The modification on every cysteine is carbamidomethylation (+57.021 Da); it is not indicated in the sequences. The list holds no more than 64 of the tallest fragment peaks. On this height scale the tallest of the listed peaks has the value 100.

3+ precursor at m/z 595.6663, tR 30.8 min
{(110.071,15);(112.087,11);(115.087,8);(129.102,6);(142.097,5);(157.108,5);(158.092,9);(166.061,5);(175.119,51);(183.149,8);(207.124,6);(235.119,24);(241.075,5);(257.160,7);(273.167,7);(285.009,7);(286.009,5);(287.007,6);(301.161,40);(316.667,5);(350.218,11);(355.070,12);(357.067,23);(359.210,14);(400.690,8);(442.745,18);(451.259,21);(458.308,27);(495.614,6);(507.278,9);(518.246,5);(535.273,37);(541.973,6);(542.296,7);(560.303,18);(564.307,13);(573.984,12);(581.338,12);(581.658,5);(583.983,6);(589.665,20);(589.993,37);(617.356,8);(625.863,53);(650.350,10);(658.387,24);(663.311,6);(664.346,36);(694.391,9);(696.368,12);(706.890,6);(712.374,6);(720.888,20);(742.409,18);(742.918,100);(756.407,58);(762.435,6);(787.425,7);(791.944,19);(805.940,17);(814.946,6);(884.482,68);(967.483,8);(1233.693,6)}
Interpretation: GSRPHPLRPEAELAVR
Reliability: high
PTMs: none
Molecular formula: C77H129N27O22
Precursor error: -1.9 ppm
Matched intensity: 74%
Bonds covered: 11 of 15
From protein: BTB/POZ domain-containing protein KCTD17 (KCTD17, Q8N5Z5)
Residues whose order the peaks leave open: G1-R3, L7-R8, A11-E12
Assignments: immonium H 110.071 | immonium R-NH3 112.087 | y(1)-H2O 157.108 | y(1)-NH3 158.092 | y(1) 175.119 | PH-CO internal 207.124 | PH internal 235.119 | y(2)-NH3 257.160 | a(3) 273.167 | b(3) 301.161 | b(6) 2+ 316.667 | y(8) 2+ 442.745 | b(8) 2+ 451.259 | y(4) 458.308 | y(13) 3+ 495.614 | a(5) 507.278 | b(5)-NH3 518.246 | b(5) 535.273 | b(10) 2+ 564.307 | prec-H2O 3+ 589.665 | prec-NH3 3+ 589.993 | y(11)-NH3 2+ 617.356 | y(11) 2+ 625.863 | y(6) 658.387 | b(12) 2+ 664.346 | y(12) 2+ 694.391 | b(13)-NH3 2+ 712.374 | b(13) 2+ 720.888 | y(13) 2+ 742.918 | b(14) 2+ 756.407 | y(7) 787.425 | b(15) 2+ 805.940 | y(8) 884.482 | y(11)-NH3 1233.693

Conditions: Taxonomy: Homo sapiens. Ions fragmented via HCD.